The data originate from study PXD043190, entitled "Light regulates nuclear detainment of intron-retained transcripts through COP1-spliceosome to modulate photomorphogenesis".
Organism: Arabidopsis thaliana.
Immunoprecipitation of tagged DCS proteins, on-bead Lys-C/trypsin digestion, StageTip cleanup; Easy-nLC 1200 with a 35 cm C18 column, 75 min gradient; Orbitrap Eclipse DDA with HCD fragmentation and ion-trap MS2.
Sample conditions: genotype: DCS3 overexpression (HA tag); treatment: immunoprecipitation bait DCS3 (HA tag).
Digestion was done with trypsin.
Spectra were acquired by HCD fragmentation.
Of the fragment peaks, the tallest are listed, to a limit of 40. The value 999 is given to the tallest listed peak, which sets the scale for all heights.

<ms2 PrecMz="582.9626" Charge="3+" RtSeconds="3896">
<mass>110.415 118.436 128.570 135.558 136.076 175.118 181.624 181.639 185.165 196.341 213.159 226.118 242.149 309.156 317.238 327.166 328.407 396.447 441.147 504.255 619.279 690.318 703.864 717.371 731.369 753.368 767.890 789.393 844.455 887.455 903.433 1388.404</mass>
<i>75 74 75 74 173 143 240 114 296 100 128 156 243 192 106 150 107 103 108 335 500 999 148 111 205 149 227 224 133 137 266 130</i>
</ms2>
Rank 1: IQPQTYLNVADNSGAR
Match confidence: 99%
Modifications: none
Formula: C74H119N23O26
Theoretical neutral mass: 1745.8697 Da
Error: -2.1 ppm
Cleavages seen: 8 of 15
Species: Arabidopsis thaliana
Neutral mass: 1745.866 Da
Residues whose order the peaks leave open: I1-Q2, P3-Y6, N12-A15
Peak identities:
690.318 → y7
619.279 → y6
504.255 → y5
903.433 → y9
242.149 → b2
789.393 → y8
731.369 → b6
309.156 → internal PQT-H2O
136.076 → Imm-Y
226.118 → internal QP
327.166 → internal PQT
753.368 → y14^2
175.118 → y1
844.455 → b7